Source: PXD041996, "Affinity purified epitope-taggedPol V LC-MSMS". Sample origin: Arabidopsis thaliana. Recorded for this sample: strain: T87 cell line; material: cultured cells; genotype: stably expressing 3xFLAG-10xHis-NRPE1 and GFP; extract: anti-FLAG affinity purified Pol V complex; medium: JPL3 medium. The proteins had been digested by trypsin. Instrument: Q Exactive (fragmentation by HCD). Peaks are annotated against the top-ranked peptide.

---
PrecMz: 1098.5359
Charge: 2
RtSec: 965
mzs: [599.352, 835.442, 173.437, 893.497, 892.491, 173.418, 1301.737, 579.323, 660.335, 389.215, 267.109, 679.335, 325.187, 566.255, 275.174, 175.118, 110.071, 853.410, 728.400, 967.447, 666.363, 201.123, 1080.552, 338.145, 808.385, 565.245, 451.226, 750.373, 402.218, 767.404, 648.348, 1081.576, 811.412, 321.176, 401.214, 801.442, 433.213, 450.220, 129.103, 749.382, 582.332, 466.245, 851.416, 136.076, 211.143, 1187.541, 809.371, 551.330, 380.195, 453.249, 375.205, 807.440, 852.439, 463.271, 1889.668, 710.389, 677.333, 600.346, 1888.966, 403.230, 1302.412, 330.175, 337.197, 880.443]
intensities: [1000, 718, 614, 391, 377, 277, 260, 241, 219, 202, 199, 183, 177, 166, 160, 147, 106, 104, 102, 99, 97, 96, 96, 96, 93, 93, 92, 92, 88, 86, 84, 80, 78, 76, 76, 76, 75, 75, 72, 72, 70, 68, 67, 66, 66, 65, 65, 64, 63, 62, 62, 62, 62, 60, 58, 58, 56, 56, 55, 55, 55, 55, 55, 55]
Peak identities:
y3 +GAK	275.174
y4 +Q	403.230
y7 +GAE	660.335
y10 +SGY	967.447
y12 +GY	1187.541
y16^2+	809.371
b3 +KAH	337.197
b4 +E	466.245
b5 +L	579.323
b6 +S	666.363
b7 +T	767.404
y1-H2O	129.103
y2-NH3	201.123
b6-H2O	648.348
b7-H2O	749.382
b7-NH3	750.373
a5	551.330
immonium H	110.071
immonium Y	136.076
Assignment: KAHELSTIEGYSGYGAEQGAK
Posterior probability: 0.99
PTMs: none | Molecular formula: C95H146N26O34 | Share of listed intensity explained: 21% | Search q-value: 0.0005 | Source protein: LL-diaminopimelate aminotransferase, chloroplastic (DAP, Q93ZN9) | Measured neutral mass: 2195.057 Da | Residues whose order the peaks leave open: K1-H3, I8-E9, G10-Y11, S12-Y14, G15-E17, G19-K21